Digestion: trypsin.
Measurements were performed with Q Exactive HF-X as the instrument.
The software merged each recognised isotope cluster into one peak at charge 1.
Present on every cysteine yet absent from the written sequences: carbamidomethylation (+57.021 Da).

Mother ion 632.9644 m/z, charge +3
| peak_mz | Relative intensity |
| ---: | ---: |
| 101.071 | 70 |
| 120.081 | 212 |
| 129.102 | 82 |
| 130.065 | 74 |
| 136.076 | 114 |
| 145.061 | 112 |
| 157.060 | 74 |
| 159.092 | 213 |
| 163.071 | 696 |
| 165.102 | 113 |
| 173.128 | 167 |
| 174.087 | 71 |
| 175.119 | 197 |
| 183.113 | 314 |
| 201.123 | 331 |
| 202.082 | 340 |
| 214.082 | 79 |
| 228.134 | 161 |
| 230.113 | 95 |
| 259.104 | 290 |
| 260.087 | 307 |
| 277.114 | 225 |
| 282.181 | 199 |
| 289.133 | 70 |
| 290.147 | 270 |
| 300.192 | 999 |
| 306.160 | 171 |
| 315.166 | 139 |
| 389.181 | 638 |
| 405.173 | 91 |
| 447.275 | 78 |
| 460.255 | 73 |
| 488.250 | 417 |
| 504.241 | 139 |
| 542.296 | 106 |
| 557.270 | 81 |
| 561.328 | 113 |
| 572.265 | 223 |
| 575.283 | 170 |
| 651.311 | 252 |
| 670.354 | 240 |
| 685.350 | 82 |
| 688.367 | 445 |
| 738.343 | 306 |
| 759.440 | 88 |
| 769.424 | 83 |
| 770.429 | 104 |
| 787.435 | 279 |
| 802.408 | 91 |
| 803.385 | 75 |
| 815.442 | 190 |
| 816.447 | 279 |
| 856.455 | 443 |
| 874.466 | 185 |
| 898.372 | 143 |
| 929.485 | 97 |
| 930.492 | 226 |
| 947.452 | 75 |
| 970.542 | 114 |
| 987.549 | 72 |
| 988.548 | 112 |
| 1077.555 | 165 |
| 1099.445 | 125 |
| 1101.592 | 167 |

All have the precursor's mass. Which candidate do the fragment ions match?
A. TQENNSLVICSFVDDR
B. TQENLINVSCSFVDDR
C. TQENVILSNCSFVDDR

Pick C, TQENVILSNCSFVDDR. Matched b and y ions stand at 8 for A, 8 for B and 11 for C.

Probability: 99%
Assignments: 175.119 is y1, 290.147 is y2, 405.173 is y3, 504.241 is y4, 651.311 is y5, 738.343 is y6, 898.372 is y7, 1099.445 is y9, 230.113 is b2, 572.265 is b5, 685.350 is b6, 101.071 is imm. Q, 120.081 is imm. F